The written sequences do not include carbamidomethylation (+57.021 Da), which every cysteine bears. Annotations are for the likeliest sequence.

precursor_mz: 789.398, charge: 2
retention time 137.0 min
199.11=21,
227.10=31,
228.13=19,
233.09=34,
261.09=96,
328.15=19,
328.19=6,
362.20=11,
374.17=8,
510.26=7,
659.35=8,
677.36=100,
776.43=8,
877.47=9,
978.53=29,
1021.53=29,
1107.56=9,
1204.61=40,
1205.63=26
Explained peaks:
| m/z | ion |
|---|---|
| 362.20 | y4 |
| 677.36 | y7 |
| 776.43 | y8 |
| 877.47 | y9 |
| 978.53 | y10 |
| 1107.56 | y11 |
| 1204.61 | y12 |
| 659.35 | y13++ |
| 261.09 | b2 |
| 374.17 | b3 |
| 233.09 | a2 |
| 199.11 | internal PE-CO |
| 227.10 | internal PE |
| 328.15 | internal PET |
Best match: MEIPETTVPAFSAGK
ID confidence: very high, 99%
Molecular formula: C70H112N16O23S
Bonds covered: 8 of 14
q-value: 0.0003
Precursor neutral mass: 1576.781 Da

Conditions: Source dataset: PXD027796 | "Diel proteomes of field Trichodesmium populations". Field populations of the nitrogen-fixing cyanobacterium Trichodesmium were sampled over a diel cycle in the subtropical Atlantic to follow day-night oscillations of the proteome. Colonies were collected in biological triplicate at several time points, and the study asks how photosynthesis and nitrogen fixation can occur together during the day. Sample details: organism: Trichodesmium; material: colonies of mixed morphology; setting: open ocean surface, subtropical Atlantic; extract: SDS protein extract, tryptic digest. The protease used was trypsin. The instrument in this experiment was Q Exactive HF.